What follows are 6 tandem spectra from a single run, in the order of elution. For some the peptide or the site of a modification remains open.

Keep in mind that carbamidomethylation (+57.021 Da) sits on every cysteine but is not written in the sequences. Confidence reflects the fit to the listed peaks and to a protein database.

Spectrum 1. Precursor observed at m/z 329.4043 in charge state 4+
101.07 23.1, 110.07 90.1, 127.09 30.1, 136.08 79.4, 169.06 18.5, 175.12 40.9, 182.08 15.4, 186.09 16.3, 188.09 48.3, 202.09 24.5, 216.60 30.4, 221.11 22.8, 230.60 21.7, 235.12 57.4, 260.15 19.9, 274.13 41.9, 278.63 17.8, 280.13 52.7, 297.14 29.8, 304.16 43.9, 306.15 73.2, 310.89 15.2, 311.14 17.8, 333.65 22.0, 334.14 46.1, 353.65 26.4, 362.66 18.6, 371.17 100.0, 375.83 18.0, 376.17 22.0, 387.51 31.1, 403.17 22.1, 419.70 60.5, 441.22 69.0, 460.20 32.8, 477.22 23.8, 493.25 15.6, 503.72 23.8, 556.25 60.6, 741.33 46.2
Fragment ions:
y1 +R: 175.12
y2 +E: 304.16
y3 +H: 441.22
y3^2+: 221.11
y4 +D: 556.25
y4^2+: 278.63
y4^3+: 186.09
y6 +GQ: 741.33
y6^2+: 371.17
y7^2+ +P: 419.70
y7^3+: 280.13
y10^3+ +HQG: 387.51
b5: 477.22
y5-H2O^2+: 333.65
y5-NH3^2+: 334.14
y6-NH3^2+: 362.66
y9-NH3^2+: 503.72
b3-H2O: 274.13
b4-NH3: 403.17
b4-NH3^2+: 202.09
b5-NH3: 460.20
b5-NH3^2+: 230.60
a2: 127.09
int(PH): 235.12
immonium Q: 101.07
immonium H: 110.07
Top hit: GPHQGPGQDHER
Confidence: confident
Elemental formula: C53H79N21O19
Calculated mass: 1313.5861 Da
Taxon: Mus musculus
Neutral mass: 1313.588 Da

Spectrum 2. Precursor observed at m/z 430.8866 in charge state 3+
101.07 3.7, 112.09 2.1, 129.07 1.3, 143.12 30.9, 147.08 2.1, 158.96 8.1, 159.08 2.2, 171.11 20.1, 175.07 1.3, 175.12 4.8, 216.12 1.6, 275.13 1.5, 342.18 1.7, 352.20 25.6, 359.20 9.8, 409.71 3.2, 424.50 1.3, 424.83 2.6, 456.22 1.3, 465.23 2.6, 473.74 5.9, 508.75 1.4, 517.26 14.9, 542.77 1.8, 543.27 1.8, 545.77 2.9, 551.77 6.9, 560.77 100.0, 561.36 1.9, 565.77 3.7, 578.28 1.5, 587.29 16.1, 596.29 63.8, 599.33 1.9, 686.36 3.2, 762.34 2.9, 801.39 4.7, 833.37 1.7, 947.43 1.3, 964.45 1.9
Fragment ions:
y1 +R: 175.12
y3 +PS: 359.20
y6^2+ +STR: 352.20
y7^2+ +D: 409.71
y8^2+ +Q: 473.74
y9^2+ +S: 517.26
y10^2+ +S: 560.77
y11^2+ +A: 596.29
b2 +VA: 171.11
y3-NH3: 342.18
y5-NH3: 599.33
y6-NH3: 686.36
y7-NH3: 801.39
y8-NH3^2+: 465.23
y10-H2O^2+: 551.77
y11-H2O^2+: 587.29
a2: 143.12
int(SS-CO): 147.08
int(AS): 159.08
int(SS): 175.07
immonium Q: 101.07
immonium R-NH3: 112.09
Top hit: VASSQDSTRPSR
Confidence: confident
Elemental formula: C50H87N19O21
Calculated mass: 1289.6324 Da
Taxon: Mus musculus
Neutral mass: 1289.638 Da

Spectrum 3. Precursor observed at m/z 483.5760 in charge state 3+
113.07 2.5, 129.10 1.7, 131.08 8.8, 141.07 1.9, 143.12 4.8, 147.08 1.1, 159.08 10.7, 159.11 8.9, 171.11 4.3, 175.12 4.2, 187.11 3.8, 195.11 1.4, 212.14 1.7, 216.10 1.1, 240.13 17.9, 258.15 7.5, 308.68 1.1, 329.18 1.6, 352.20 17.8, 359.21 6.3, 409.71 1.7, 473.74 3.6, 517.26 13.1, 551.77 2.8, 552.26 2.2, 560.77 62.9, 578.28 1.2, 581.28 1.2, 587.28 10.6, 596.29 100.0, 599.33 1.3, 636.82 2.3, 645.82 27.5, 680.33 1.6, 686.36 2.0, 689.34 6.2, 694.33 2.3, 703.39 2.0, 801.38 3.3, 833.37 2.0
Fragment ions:
y1 +R: 175.12
y3 +PS: 359.21
y5^2+ +TR: 308.68
y6 +S: 703.39
y6^2+: 352.20
y7^2+ +D: 409.71
y8^2+ +Q: 473.74
y9^2+ +S: 517.26
y10^2+ +S: 560.77
y11^2+ +A: 596.29
y12^2+ +V: 645.82
y13^2+ +S: 689.34
b2 +AS: 159.08
b3 +V: 258.15
b4 +A: 329.18
b9: 833.37
y5-NH3: 599.33
y6-NH3: 686.36
y7-NH3: 801.38
y10-H2O^2+: 551.77
y10-NH3^2+: 552.26
y11-H2O^2+: 587.28
y12-H2O^2+: 636.82
y13-H2O^2+: 680.33
b2-H2O: 141.07
b3-H2O: 240.13
a2: 131.08
int(VA-CO): 143.12
int(SV-CO): 159.11
int(VA): 171.11
int(SV): 187.11
int(SQ): 216.10
Top hit: ASVASSQDSTRPSR
Confidence: confident
Elemental formula: C56H97N21O24
Calculated mass: 1447.7015 Da
Taxon: Mus musculus
Neutral mass: 1447.706 Da

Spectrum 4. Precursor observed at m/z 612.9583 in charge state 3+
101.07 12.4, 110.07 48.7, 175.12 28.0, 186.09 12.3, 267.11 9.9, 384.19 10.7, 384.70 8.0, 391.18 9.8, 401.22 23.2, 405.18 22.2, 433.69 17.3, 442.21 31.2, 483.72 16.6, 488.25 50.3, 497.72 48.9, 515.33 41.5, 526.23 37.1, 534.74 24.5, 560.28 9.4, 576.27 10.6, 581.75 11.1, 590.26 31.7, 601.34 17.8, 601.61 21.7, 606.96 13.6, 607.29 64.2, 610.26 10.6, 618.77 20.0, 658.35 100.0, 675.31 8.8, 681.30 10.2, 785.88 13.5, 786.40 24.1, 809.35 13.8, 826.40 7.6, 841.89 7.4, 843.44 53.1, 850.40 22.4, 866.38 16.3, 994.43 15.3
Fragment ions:
y1 +R: 175.12
y3 +PE: 401.22
y4 +S: 488.25
y6 +GL: 658.35
y8 +GQ: 843.44
y14^2+: 785.88
y15^2+ +E: 850.40
b2 +HE: 267.11
b5 +REE: 681.30
b6 +Q: 809.35
b6^2+: 405.18
b7 +G: 866.38
b7^2+: 433.69
b8 +Q: 994.43
b8^2+: 497.72
b9^2+ +G: 526.23
b10^2+ +Q: 590.26
b11^2+ +G: 618.77
b12^2+ +L: 675.31
y3-NH3: 384.19
y7-H2O^2+: 384.70
y8-NH3: 826.40
y15-NH3^2+: 841.89
b10-NH3^2+: 581.75
b11-NH3^2+: 610.26
precursor-H2O^3+: 606.96
precursor-NH3^3+: 607.29
int(QG): 186.09
immonium Q: 101.07
immonium H: 110.07
Top hit: HEREEQGQGQGLSPER
Confidence: confident
Elemental formula: C73H117N27O29
Calculated mass: 1835.8511 Da
Taxon: Mus musculus
Neutral mass: 1835.853 Da

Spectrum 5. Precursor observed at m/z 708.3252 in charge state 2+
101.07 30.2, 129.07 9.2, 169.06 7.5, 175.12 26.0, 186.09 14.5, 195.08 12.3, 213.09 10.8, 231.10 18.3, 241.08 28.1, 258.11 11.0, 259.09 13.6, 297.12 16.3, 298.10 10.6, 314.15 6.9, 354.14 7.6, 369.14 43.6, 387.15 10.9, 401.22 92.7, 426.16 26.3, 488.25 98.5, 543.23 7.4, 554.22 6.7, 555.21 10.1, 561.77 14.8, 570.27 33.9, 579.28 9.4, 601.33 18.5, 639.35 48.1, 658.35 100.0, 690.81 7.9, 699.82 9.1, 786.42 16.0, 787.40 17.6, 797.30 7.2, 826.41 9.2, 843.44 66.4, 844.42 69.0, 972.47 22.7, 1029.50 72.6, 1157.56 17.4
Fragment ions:
y1 +R: 175.12
y3 +PE: 401.22
y4 +S: 488.25
y5 +L: 601.33
y6 +G: 658.35
y7 +Q(deam): 787.40
y8 +G: 844.42
y9 +Q: 972.47
y10 +G: 1029.50
y11 +Q: 1157.56
y11^2+: 579.28
b2 +EE: 259.09
b3 +Q: 387.15
y8-H2O: 826.41
y11-H2O^2+: 570.27
b2-H2O: 241.08
b3-H2O: 369.14
b4-H2O: 426.16
b5-H2O: 554.22
b5-NH3: 555.21
a2: 231.10
int(QG): 186.09
int(EQ): 258.11
int(QGQ): 314.15
immonium Q: 101.07
Top hit: EEQGQGQ(deam)GLSPER
Confidence: tentative
Could also be: EEQGQ(deam)GQGLSPER [tentative]
The site of the modification is ambiguous.
Taxon: Mus musculus
Neutral mass: 1414.636 Da

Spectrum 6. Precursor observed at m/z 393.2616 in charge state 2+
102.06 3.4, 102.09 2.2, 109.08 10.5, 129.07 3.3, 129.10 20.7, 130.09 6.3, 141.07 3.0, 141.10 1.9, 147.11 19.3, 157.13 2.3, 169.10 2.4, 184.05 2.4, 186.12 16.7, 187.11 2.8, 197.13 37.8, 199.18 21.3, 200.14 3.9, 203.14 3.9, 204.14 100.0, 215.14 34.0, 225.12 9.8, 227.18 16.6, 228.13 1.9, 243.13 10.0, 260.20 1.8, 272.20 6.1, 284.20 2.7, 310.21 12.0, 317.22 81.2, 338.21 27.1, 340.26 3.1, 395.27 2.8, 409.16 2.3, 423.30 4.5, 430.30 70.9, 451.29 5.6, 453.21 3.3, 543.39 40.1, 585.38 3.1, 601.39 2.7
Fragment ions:
y1 +K: 147.11
y2 +G: 204.14
y3 +L: 317.22
y4 +L: 430.30
y5 +I: 543.39
y5^2+: 272.20
b2 +EL: 243.13
y1-H2O: 129.10
y1-NH3: 130.09
y2-H2O: 186.12
y2-NH3: 187.11
b2-H2O: 225.12
b3-H2O: 338.21
b4-H2O: 451.29
a1: 102.06
a2: 215.14
int(LI-CO): 199.18
int(LI): 227.18
int(LLG): 284.20
int(LIL): 340.26
Top hit: ELILLGK
Confidence: confident
Elemental formula: C37H68N8O10
Calculated mass: 784.5058 Da
Taxon: Mus musculus
Neutral mass: 784.509 Da

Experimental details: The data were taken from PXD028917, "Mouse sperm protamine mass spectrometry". The specimen is from Mus musculus. The study looks for post-translational modifications on mouse protamine 1 to begin to understand the role of conserved non-arginine residues in sperm DNA compaction. Acid-extracted sperm protein was gel-separated, and the protamine band was digested with three different proteases, each analysed separately by LC-MS/MS. Sample conditions: material: sperm; extract: acid-extracted protein, gel band of protamine 1 and 2. The sample was digested using trypsin. Instrument of acquisition: Q Exactive.